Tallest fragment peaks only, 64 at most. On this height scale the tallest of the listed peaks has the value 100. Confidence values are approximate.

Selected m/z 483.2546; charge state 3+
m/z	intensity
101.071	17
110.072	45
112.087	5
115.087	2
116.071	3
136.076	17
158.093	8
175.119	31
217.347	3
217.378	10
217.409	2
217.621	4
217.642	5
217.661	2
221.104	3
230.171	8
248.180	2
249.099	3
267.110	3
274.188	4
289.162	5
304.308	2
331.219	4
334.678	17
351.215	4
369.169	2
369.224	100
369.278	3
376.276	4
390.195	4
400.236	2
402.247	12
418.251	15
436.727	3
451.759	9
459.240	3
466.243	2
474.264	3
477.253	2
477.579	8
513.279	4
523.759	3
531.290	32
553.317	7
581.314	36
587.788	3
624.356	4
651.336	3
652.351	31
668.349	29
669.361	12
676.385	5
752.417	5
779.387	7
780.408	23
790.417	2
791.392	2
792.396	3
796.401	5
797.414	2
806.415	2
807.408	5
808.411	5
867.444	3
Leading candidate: [+229.1629]-TSYAQHQ[+0.9840]QVR [almost certain, 98%]
Chemical formula: C59[13C]4H99N18[15N]O20 | Theoretical neutral mass: 1446.7418 Da | Error: +0.1 ppm | Bond coverage: 9 of 9 | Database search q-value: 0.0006 | Order not fixed by the main ion series: none
Assigned peaks:
101.071	17	imm Q
110.072	45	imm H
112.087	5	imm R-NH3
115.087	2	?
116.071	3	?
136.076	17	imm Y
158.093	8	y1-NH3
175.119	31	y1
217.347	3	?
217.378	10	?
217.409	2	?
217.621	4	?
217.642	5	?
217.661	2	?
221.104	3	?
230.171	8	cleaved tag
248.180	2	?
249.099	3	?
267.110	3	int. HQ[+0.9840]
274.188	4	y2
289.162	5	?
304.308	2	?
331.219	4	b1
334.678	17	y5++
351.215	4	?
369.169	2	?
369.224	100	?
369.278	3	?
376.276	4	?
390.195	4	y6-NH3++
400.236	2	b2-H2O
402.247	12	y3
418.251	15	b2
436.727	3	?
451.759	9	?
459.240	3	b6++
466.243	2	?
474.264	3	?
477.253	2	prec-H2O+++
477.579	8	prec-NH3+++
513.279	4	y4-H2O
523.759	3	b7++
531.290	32	y4
553.317	7	a3
581.314	36	b3
587.788	3	b8++
624.356	4	a4
651.336	3	?
652.351	31	b4
668.349	29	y5
669.361	12	?
676.385	5	?
752.417	5	a5
779.387	7	y6-NH3
780.408	23	b5
790.417	2	?
791.392	2	?
792.396	3	?
796.401	5	y6
797.414	2	?
806.415	2	?
807.408	5	?
808.411	5	?
867.444	3	y7

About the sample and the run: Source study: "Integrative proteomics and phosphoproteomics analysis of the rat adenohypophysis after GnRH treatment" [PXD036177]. Species of origin: Rattus norvegicus. Recorded for this sample: material: adenohypophysis; multiplexed conditions: negative control and GnRH (gonadorelin) treated. Digestion protease: trypsin. The mass spectrometer used was Q Exactive HF, with HCD as the fragmentation method.